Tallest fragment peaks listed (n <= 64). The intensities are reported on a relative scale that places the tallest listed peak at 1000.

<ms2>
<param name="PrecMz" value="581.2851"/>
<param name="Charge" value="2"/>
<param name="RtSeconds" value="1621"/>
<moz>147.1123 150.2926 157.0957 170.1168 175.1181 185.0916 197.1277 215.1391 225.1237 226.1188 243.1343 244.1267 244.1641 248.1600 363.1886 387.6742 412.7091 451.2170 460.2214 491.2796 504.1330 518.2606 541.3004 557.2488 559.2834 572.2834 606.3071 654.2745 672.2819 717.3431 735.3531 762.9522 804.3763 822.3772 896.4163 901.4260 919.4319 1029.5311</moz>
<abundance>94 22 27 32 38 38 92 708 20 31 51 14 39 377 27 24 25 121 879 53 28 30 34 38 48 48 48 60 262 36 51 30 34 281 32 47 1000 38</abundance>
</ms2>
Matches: {"EIPSEDKDTK": "secure"}
Modifications: none
Elemental formula: C48H80N12O21
Calculated monoisotopic mass: 1160.5561 Da
Error: -0.4 ppm
Explained intensity: 87%
Bonds covered: 8 of 9
Order not fixed by the main ion series: E1-I2
Peak identities:
147.1123  y1
157.0957  internal-PS-CO
185.0916  internal-PS
215.1391  a2
225.1237  b2-H2O
243.1343  b2
244.1267  internal-DK
248.1600  y2
363.1886  y3
451.2170  y8-H2O++
460.2214  y8++
491.2796  y4
572.2834  p-H2O++
606.3071  y5
672.2819  internal-PSEDKD
717.3431  y6-H2O
735.3531  y6
804.3763  y7-H2O
822.3772  y7
901.4260  y8-H2O
919.4319  y8

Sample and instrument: The specimen is from Arabidopsis thaliana. Digested with trypsin.